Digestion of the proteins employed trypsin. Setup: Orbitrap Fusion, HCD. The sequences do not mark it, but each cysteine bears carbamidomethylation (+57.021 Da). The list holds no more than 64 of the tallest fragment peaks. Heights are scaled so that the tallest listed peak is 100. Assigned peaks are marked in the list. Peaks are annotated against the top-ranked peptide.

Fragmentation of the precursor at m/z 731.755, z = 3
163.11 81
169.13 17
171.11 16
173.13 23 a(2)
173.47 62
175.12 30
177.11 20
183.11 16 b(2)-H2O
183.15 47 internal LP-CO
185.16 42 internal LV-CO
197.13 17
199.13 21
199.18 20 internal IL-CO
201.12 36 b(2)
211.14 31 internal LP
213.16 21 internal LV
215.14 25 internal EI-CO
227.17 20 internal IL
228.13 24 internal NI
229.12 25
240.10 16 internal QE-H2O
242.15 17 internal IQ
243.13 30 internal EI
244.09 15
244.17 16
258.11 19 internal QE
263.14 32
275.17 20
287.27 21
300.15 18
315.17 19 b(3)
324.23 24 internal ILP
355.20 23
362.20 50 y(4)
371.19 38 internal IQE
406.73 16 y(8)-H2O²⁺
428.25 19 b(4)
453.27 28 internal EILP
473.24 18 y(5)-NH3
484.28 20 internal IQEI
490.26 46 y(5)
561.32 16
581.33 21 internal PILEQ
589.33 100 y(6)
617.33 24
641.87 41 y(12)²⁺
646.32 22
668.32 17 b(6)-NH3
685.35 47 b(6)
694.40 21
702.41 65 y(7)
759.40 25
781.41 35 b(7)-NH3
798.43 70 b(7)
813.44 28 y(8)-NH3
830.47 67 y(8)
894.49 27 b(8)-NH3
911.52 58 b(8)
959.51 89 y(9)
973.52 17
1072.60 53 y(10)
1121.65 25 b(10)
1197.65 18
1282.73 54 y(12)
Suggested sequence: ISNIQEILPILEQLVQTGGK
Match probability: 0.99
Modified residues: none; Formula: C98H169N25O31; Matched intensity: 72%; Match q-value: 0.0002; Observed mass: 2192.243 Da; Residues the ladder does not order: I1-S2, Q5-E6, P9-I10, T17-K20